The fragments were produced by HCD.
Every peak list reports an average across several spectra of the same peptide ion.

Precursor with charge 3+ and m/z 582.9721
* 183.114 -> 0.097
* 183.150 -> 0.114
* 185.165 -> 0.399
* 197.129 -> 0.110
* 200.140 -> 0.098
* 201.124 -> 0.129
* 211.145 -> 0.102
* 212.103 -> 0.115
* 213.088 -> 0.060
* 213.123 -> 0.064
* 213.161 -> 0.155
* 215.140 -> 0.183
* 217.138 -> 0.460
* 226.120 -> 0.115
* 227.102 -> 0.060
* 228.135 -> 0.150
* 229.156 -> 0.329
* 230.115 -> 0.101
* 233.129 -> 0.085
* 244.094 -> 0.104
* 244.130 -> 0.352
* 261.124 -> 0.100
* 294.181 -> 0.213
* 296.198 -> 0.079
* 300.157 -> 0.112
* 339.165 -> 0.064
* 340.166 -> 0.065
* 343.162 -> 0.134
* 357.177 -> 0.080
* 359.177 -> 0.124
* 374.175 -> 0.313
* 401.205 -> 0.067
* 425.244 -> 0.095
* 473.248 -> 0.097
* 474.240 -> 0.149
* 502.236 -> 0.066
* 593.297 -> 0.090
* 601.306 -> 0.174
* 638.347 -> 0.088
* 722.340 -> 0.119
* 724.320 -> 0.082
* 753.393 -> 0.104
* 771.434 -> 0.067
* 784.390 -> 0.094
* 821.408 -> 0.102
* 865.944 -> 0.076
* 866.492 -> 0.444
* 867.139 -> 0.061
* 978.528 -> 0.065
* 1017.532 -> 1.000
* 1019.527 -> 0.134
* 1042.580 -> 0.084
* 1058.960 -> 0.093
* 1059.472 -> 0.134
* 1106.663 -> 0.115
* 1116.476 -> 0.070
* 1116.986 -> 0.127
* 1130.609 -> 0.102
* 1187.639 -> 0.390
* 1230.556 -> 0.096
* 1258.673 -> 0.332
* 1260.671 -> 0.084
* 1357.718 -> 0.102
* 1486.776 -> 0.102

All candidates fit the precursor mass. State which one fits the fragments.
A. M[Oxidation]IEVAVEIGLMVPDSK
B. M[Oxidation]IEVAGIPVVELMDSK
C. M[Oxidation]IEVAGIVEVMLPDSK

The answer is B, M[Oxidation]IEVAGIPVVELMDSK. Counting the matched b and y ions gives 5 for A, 10 for B and 7 for C.

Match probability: 0.95
Identified fragments:
- 197.13: b2-CH4SO
- 228.14: internal VAG
- 233.13: a2
- 261.12: b2
- 296.20: internal PVV
- 300.16: internal EVA
- 357.18: internal EVAG
- 374.18: internal ELM
- 425.24: b4-CH4SO
- 473.25: internal VELM
- 593.30: y5
- 722.34: y6
- 821.41: y7
- 1017.53: y9
- 1130.61: y10
- 1187.64: y11
- 1258.67: y12
- 1357.72: y13
- 1486.78: y14